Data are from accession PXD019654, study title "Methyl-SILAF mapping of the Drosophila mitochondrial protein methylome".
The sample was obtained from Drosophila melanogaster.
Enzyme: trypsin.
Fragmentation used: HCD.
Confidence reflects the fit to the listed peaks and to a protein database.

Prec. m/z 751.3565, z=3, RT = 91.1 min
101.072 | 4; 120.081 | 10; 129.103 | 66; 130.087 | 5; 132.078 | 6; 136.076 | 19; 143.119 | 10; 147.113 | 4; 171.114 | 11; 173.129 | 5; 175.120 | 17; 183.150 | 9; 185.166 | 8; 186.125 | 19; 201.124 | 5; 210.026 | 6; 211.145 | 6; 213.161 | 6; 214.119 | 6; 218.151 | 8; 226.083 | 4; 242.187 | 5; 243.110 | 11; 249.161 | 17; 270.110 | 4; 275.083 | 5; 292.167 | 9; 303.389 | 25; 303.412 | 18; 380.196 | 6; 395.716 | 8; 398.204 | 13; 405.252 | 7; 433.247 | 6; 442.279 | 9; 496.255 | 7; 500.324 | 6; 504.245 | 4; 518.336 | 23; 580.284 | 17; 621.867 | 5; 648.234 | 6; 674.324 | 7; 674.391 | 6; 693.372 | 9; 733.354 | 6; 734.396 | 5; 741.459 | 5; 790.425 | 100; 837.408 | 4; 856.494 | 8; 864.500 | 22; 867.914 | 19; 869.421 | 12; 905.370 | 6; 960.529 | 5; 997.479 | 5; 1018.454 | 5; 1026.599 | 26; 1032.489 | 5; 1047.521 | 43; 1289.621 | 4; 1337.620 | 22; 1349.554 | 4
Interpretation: IGSDC(+57.02)DKEINC(+57.02)GLPLYNQR - 99%
Mods: carbamidomethylation on C5 and carbamidomethylation on C11; Calculated monoisotopic mass: 2251.0362 Da; Precursor error: +5.1 ppm; Intensity explained: 29%; Cleavages seen: 10 of 18; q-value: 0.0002; Neutral mass: 2251.048 Da; Stretches of unproven order: I1-G2, S3-D6, K7-E8, N10-C11, Y16-Q18
Peak assignments: immonium Q (101.072), immonium Y (136.076), a2 (143.119), b2 (171.114), y1 (175.120), y6²⁺ (395.716), y4 (580.284), b6 (648.234), y5 (693.372), y6 (790.425), b8 (905.370), y8 (960.529), b9 (1018.454), b12 (1349.554)